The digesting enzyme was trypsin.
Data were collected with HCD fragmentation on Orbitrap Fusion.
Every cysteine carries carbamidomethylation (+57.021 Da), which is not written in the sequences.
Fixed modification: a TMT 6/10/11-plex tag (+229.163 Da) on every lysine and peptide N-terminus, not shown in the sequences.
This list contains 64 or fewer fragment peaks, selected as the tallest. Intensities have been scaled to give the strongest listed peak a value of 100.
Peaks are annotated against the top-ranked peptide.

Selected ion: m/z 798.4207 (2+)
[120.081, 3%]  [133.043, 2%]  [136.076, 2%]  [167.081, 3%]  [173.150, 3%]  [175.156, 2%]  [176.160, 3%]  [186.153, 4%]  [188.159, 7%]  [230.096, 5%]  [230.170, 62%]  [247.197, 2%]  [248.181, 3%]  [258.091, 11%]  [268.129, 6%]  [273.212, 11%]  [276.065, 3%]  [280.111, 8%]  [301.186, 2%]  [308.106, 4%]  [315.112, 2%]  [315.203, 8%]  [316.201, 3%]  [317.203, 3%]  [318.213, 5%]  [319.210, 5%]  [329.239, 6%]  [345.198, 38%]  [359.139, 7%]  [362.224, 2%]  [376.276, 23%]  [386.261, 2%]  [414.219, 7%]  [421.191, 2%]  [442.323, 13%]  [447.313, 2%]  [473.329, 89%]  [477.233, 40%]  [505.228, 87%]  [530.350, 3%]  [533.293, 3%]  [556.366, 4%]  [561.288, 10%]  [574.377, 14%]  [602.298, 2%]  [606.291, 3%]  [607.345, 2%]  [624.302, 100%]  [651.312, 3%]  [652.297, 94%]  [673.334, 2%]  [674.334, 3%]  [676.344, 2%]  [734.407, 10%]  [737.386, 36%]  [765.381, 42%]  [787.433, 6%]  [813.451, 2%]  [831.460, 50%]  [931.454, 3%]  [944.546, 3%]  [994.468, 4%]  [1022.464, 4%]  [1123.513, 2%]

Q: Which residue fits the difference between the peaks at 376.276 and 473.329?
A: The match is proline (P): gap 97.053, residue mass 97.053.

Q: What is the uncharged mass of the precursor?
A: Computed: 1594.827 Da. Method: (m/z − 1.00728) × 2.

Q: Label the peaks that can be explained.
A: 120.081 imm. F | 133.043 imm. C(cam) | 230.096 PC-CO internal | 230.170 tag ion | 258.091 PC internal | 280.111 CF-CO internal | 308.106 CF internal | 317.203 a(1) | 345.198 b(1) | 359.139 PCT internal | 376.276 y(1) | 421.191 CFI internal | 473.329 y(2) | 477.233 a(2) | 505.228 b(2) | 556.366 y(3)-H2O | 574.377 y(3) | 624.302 a(3) | 652.297 b(3) | 734.407 y(4) | 737.386 a(4) | 765.381 b(4) | 813.451 y(5)-H2O | 831.460 y(5) | 944.546 y(6) | 994.468 a(6) | 1022.464 b(6) | 1123.513 b(7)

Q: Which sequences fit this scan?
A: DCFIPCTPK
Reliability: 99%

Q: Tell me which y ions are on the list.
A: y1, y2, y3, y4, y5 and y6.

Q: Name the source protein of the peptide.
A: C-1-tetrahydrofolate synthase, cytoplasmic (Mthfd1, P27653), residues 142 to 150.

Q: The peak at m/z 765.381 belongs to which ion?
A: That peak, m/z 765.381, is b(4): the first 4 residues (DCFI), charge 1+.